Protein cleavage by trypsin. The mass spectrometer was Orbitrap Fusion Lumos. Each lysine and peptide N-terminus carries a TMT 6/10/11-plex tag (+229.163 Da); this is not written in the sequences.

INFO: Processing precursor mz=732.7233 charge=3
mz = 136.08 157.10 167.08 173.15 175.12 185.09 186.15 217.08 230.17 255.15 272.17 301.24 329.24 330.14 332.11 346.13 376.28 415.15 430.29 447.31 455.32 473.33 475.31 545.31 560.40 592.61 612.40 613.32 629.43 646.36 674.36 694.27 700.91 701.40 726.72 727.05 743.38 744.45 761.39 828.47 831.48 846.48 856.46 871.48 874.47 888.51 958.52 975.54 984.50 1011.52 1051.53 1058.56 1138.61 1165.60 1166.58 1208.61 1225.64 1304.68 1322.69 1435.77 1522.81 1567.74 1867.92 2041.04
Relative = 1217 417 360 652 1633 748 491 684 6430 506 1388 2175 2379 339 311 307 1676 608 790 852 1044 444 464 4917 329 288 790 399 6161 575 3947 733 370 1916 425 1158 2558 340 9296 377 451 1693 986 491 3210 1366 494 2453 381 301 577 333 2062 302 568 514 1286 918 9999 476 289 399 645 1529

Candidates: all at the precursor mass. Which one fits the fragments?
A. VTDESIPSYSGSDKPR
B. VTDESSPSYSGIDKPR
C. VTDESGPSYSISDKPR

A
Match counts for b and y ions: 23 for A, 14 for B and 15 for C.

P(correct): 99%
Fragment annotation:
  136.08 Y immonium
  157.10 internal PS-28
  167.08 internal PS-18
  175.12 y1
  185.09 internal PS
  217.08 internal TD
  230.17 intact tag
  255.15 y2-17
  272.17 y2
  301.24 a1
  329.24 b1
  332.11 internal DES
  346.13 internal TDE
  430.29 b2
  455.32 internal KP
  545.31 b3
  612.40 y3-17
  613.32 y9^2+
  629.43 y3
  646.36 a4
  674.36 b4
  726.72 parent-18^3+
  727.05 parent-17^3+
  743.38 b5-18
  744.45 y4
  761.39 b5
  831.48 y5
  846.48 a6
  856.46 b6-18
  871.48 y6-17
  874.47 b6
  888.51 y6
  958.52 y7-17
  975.54 y7
  1011.52 b15^2+
  1058.56 b8
  1138.61 y8
  1208.61 y9-17
  1225.64 y9
  1304.68 y10-18
  1322.69 y10
  1435.77 y11
  1522.81 y12
  1567.74 b13
  1867.92 y15